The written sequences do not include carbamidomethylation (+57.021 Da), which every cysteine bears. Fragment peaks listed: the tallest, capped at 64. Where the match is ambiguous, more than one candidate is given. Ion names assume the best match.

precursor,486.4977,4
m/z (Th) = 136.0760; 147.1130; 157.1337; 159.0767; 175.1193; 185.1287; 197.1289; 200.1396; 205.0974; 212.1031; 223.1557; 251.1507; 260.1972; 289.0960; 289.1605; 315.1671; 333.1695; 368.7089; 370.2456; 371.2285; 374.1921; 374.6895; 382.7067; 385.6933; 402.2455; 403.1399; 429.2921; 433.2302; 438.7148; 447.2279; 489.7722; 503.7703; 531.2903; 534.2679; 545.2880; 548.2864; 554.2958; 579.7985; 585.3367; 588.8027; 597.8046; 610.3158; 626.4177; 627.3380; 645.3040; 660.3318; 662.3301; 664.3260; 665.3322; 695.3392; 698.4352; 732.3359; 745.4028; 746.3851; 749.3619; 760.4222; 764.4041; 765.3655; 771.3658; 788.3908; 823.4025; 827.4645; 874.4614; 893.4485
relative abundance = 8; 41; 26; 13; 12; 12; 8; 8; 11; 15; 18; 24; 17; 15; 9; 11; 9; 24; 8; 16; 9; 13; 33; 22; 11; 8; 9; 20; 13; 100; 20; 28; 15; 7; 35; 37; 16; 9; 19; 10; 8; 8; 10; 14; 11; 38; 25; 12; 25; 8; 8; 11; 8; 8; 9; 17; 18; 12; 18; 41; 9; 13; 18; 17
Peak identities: 147.1130 y1, 260.1972 y2, 548.2864 y4, 662.3301 y5, 749.3619 y6, 315.1671 b3, 764.4041 b7, 382.7067 b7²⁺, 893.4485 b8, 447.2279 b8²⁺, 503.7703 b9²⁺, 554.2958 b10²⁺, 597.8046 b11²⁺, 370.2456 y3-H2O, 371.2285 y3-NH3, 645.3040 y5-NH3, 732.3359 y6-NH3, 610.3158 b6-NH3, 374.1921 b7-NH3²⁺, 438.7148 b8-NH3²⁺, 545.2880 b10-H2O²⁺, 588.8027 b11-H2O²⁺, 289.0960 internal CQ, 403.1399 internal NCQ
What it could be:
* KGELQAHEITSSNCQIK 99%
Modifications: only the fixed ones | Elemental formula: C80H135N25O29S | Monoisotopic mass: 1941.9578 Da | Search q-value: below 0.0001 | Order taken from the database: K1-E3, L4-H7, C14-Q15

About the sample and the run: Apparently 1 µg total protein injected on a Q Exactive with a 12 cm column at room temperature; acetic acid may have been used in extraction. The proteins underwent trypsin digestion. Fragmentation was carried out by HCD.